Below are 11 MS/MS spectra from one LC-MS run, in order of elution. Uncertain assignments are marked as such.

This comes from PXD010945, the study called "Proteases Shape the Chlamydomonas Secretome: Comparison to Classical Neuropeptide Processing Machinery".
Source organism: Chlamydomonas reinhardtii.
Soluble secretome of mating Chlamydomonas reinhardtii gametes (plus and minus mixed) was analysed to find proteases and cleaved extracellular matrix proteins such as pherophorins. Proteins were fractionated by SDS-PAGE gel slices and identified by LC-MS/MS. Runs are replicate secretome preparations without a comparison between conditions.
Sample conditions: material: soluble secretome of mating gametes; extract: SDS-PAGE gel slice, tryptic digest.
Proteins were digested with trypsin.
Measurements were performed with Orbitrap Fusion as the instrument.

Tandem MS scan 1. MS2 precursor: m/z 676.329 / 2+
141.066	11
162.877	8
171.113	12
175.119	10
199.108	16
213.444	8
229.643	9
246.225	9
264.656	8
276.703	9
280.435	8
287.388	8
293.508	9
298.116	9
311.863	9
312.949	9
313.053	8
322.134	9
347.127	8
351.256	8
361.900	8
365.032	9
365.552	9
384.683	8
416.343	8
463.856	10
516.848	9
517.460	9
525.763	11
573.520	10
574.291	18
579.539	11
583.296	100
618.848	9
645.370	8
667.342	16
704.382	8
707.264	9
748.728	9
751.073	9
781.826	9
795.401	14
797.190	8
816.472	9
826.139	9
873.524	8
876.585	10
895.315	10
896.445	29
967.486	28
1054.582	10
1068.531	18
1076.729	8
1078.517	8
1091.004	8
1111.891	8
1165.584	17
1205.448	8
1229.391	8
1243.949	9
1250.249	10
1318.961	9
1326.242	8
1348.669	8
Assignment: GEPTATQTVYER
Est. probability: 99%
Could also be: none
Marked peaks:
y(1): 175.119
y(9)-H2O 2+: 525.763
y(10)-H2O 2+: 574.291
y(10) 2+: 583.296
y(5): 667.342
y(6): 795.401
y(7): 896.445
y(8): 967.486
y(9): 1068.531
y(10): 1165.584

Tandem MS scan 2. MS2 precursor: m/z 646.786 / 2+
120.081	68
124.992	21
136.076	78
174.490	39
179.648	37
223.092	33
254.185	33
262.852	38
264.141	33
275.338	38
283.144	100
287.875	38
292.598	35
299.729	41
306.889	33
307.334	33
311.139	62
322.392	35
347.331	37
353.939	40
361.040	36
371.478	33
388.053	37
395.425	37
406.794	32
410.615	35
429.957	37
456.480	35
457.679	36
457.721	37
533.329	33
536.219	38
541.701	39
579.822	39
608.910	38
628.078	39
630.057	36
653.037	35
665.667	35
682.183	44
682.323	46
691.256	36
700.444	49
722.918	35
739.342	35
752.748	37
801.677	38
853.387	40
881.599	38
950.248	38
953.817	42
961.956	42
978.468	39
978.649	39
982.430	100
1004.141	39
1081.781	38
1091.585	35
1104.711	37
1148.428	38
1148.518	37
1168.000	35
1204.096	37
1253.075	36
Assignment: FYENGPGYM(ox)AK
Est. probability: 90%
Could also be: none
Marked peaks:
imm F: 120.081
imm Y: 136.076
a(2): 283.144
b(2): 311.139
b(4)-H2O: 536.219
y(6): 682.323
y(7): 739.342
y(8): 853.387
y(9): 982.430

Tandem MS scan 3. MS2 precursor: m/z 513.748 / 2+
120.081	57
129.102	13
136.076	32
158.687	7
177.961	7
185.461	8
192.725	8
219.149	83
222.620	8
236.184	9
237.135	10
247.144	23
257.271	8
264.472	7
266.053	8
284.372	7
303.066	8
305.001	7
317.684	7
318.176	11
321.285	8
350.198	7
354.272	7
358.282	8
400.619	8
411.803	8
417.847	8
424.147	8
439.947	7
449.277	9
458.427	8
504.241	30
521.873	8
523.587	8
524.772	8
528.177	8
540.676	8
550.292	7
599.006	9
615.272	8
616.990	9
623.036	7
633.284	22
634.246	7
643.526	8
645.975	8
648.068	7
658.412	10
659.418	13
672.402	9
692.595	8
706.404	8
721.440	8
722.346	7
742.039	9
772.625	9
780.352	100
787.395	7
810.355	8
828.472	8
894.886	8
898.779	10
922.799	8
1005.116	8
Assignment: FVFEGEGNK
Est. probability: 99%
Could also be: none
Marked peaks:
imm F: 120.081
y(1)-H2O: 129.102
a(2): 219.149
b(2): 247.144
y(3): 318.176
y(5): 504.241
y(6)-H2O: 615.272
y(6): 633.284
y(7): 780.352

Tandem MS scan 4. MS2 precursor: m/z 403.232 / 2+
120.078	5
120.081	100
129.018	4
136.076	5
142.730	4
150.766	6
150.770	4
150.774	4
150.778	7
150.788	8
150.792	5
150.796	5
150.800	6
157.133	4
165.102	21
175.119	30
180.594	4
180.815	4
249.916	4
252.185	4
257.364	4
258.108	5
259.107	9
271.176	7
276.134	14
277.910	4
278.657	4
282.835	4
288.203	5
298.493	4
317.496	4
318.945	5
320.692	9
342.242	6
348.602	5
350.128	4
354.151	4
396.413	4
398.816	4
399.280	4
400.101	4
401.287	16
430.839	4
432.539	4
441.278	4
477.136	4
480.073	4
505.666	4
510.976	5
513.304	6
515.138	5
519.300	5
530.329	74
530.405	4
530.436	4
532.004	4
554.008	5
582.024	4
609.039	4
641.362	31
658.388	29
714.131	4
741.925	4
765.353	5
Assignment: GAFELLR
Est. probability: 90%
Could also be: none
Marked peaks:
imm F: 120.081
y(1): 175.119
y(2)-NH3: 271.176
b(3): 276.134
y(2): 288.203
y(3): 401.287
y(4)-NH3: 513.304
y(4): 530.329

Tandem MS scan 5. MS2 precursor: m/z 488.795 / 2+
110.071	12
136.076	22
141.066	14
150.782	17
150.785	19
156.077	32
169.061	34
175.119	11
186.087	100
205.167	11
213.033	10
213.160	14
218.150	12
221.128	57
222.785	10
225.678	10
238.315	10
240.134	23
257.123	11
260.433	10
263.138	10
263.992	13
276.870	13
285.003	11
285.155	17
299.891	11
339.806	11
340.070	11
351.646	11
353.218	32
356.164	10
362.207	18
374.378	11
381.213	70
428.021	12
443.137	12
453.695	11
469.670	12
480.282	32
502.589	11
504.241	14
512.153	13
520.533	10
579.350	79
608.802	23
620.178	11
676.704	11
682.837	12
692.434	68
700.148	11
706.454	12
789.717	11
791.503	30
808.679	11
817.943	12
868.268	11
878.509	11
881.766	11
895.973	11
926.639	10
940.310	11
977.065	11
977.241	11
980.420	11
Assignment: ANVLVVYAK
Est. probability: 99%
Could also be: none
Marked peaks:
imm Y: 136.076
b(2)-NH3: 169.061
b(2): 186.087
y(2): 218.150
b(3): 285.155
internal VVY: 362.207
y(3): 381.213
y(4): 480.282
y(5): 579.350
y(6): 692.434
y(7): 791.503

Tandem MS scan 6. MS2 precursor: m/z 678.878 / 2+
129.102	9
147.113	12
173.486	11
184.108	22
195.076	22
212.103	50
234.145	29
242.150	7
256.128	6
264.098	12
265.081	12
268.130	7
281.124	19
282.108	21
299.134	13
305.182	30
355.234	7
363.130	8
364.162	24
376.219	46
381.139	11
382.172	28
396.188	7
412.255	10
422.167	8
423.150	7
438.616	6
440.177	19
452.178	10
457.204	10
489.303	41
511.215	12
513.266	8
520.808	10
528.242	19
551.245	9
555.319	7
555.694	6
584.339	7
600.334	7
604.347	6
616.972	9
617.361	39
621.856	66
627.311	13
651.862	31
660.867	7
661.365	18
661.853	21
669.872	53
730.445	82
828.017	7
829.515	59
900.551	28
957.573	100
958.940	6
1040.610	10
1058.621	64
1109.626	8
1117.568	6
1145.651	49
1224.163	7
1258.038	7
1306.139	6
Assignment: NPSTGAVLQIAASK
Est. probability: 99%
Could also be: none
Marked peaks:
y(1)-H2O: 129.102
y(1): 147.113
a(2): 184.108
b(2)-NH3: 195.076
b(2): 212.103
y(2): 234.145
internal LQ: 242.150
b(3)-H2O: 281.124
b(3)-NH3: 282.108
b(3): 299.134
y(3): 305.182
internal LQI: 355.234
y(4): 376.219
b(4)-H2O: 382.172
internal AVLQ: 412.255
b(5)-NH3: 440.177
b(5): 457.204
y(5): 489.303
b(6)-NH3: 511.215
internal PSTGAV: 513.266
y(11)-H2O 2+: 520.808
b(6): 528.242
y(6)-NH3: 600.334
y(6): 617.361
y(13) 2+: 621.856
b(7): 627.311
parent-H2O 2+: 669.872
y(7): 730.445
y(8): 829.515
y(9): 900.551
y(10): 957.573
y(11)-H2O: 1040.610
y(11): 1058.621
y(12): 1145.651

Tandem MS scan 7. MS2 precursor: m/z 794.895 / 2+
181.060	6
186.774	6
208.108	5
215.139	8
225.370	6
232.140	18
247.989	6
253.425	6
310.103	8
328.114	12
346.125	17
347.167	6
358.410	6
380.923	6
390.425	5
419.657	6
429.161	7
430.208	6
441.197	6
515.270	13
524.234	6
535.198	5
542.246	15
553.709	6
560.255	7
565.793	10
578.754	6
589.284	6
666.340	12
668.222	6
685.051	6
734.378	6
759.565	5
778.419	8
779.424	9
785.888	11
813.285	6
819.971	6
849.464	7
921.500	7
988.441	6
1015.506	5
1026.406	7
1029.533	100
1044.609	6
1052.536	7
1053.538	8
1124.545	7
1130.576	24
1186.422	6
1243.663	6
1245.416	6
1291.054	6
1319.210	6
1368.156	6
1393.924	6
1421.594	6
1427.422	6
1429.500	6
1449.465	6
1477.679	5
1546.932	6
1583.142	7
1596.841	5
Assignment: ESELTPTGSNLLDGR
Est. probability: 90%
Could also be: none
Marked peaks:
internal LT: 215.139
y(2): 232.140
b(3)-H2O: 328.114
b(3): 346.125
y(3): 347.167
b(4)-H2O: 441.197
y(10) 2+: 515.270
b(5)-H2O: 542.246
b(5): 560.255
y(11) 2+: 565.793
parent-H2O 2+: 785.888
y(10): 1029.533
y(11): 1130.576
y(12): 1243.663

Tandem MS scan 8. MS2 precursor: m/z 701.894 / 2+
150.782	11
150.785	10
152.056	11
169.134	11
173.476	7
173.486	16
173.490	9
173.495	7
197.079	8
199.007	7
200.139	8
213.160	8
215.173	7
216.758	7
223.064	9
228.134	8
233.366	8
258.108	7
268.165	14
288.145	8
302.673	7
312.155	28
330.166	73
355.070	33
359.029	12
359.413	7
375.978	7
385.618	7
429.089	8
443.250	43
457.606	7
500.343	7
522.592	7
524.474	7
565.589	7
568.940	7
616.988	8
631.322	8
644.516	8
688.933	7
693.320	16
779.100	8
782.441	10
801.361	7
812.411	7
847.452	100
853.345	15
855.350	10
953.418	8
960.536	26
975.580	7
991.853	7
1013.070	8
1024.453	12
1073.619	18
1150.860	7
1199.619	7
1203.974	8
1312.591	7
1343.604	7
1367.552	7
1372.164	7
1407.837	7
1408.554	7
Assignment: (ac)-STVLLPSGSSVSVK
Est. probability: 60%
Could also be: none
Marked peaks:
b(3)-H2O: 312.155
b(3): 330.166
b(4): 443.250
y(9): 847.452
y(10): 960.536
y(11): 1073.619

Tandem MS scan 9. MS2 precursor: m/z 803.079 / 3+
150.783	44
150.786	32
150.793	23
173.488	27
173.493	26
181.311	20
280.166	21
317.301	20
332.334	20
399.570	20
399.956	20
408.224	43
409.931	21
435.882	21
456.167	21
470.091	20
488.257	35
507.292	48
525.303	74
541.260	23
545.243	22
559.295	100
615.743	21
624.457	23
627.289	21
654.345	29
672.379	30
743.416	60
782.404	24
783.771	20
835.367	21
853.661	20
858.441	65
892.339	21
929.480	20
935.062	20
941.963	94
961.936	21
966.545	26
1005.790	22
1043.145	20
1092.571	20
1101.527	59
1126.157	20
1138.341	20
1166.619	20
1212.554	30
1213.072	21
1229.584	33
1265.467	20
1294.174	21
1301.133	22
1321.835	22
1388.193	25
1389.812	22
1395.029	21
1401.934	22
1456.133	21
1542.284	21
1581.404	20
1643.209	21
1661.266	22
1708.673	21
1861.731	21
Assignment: AGVPTVPGSEGLIQGDADAIANAQR
Est. probability: 90%
Could also be: none
Marked peaks:
b(5)-H2O: 408.224
y(4): 488.257
b(6)-H2O: 507.292
b(6): 525.303
internal PGSEGL: 541.260
y(5): 559.295
y(6): 672.379
y(7): 743.416
y(8): 858.441
y(9): 929.480
y(19) 2+: 941.963
y(11): 1101.527
y(12)-NH3: 1212.554
y(12): 1229.584

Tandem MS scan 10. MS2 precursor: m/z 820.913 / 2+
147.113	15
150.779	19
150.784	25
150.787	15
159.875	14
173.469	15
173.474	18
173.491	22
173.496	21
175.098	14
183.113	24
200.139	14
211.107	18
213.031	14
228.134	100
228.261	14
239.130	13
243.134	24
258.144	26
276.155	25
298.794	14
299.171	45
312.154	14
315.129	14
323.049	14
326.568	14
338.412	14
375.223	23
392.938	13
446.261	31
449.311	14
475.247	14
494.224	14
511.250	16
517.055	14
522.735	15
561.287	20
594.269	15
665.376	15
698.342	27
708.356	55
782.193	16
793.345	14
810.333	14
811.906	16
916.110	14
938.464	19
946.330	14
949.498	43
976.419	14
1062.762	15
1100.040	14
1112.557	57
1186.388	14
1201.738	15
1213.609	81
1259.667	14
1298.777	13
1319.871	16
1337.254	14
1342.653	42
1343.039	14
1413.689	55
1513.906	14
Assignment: LNAETYQLFDAVEK
Est. probability: 99%
Could also be: none
Marked peaks:
y(1): 147.113
a(2): 200.139
b(2)-NH3: 211.107
b(2): 228.134
y(2)-H2O: 258.144
y(2): 276.155
b(3): 299.171
internal NAE: 315.129
y(3): 375.223
y(4): 446.261
b(5)-H2O: 511.250
y(5): 561.287
y(12)-H2O 2+: 698.342
y(6): 708.356
parent-H2O 2+: 811.906
y(8): 949.498
y(9): 1112.557
y(10): 1213.609
y(11): 1342.653
y(12): 1413.689

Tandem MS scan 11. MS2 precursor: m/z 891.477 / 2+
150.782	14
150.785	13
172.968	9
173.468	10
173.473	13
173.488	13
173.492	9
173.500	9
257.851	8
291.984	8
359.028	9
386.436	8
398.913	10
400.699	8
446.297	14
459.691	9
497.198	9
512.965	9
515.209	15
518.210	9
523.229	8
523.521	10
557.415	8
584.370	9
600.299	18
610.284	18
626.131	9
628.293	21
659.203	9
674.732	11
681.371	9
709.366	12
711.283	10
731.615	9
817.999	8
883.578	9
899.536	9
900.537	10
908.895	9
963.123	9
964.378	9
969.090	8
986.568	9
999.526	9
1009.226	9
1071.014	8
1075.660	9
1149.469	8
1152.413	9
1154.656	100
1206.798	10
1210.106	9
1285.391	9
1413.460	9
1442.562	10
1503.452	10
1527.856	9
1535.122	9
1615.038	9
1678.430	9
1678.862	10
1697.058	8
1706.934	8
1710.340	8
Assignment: AGAGEELPASPWGIISVK
Est. probability: 90%
Could also be: none
Marked peaks:
y(4): 446.297
b(6)-H2O: 497.198
b(6): 515.209
a(7): 600.299
b(7)-H2O: 610.284
b(7): 628.293
y(8): 899.536
y(8) isotope: 900.537
y(9): 986.568
y(11): 1154.656